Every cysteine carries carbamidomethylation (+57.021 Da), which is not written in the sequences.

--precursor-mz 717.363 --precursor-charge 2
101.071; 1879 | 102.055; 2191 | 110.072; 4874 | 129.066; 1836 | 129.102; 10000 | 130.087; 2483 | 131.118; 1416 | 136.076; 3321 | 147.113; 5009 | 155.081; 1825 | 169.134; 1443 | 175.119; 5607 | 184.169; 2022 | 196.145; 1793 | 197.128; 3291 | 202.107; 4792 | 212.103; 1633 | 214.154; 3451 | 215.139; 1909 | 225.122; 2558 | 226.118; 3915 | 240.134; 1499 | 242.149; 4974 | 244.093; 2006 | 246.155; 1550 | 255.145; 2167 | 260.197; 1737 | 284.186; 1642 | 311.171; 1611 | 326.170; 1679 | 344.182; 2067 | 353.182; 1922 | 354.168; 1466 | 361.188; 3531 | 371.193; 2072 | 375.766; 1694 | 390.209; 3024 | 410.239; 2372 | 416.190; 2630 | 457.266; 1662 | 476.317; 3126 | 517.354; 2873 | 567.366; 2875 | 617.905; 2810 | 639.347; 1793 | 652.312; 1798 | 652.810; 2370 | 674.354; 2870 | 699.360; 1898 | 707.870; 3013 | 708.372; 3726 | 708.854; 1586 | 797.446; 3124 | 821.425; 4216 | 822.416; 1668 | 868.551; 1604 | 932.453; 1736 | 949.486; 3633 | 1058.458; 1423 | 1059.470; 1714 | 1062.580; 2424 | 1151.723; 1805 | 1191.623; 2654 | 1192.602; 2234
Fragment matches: y1 175.12, y7 821.43, y8 949.49, y3 361.19, y6 674.35, a1 102.06, Imm-Q 101.07, y8-NH3 932.45, prec-NH3(2+) 708.85
Peptide candidates: {"EQARQFEALADR": "90%"}
Calculated monoisotopic mass: 1432.7059 Da
Backbone bonds with an ion: 5 of 11
Protein: Protocadherin-15 (pcdh15a, Q5ICW6)
Protein positions: 1623-1634
Taxon: Danio rerio
Measured neutral mass: 1432.711 Da
Stretches of unproven order: E1-R4, E7-L9, A10-D11

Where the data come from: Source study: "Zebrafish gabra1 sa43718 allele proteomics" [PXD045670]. The specimen is from Danio rerio. Recorded for this sample: material: whole brain homogenate. Peptides were generated by digestion with trypsin. Instrument used: Q Exactive.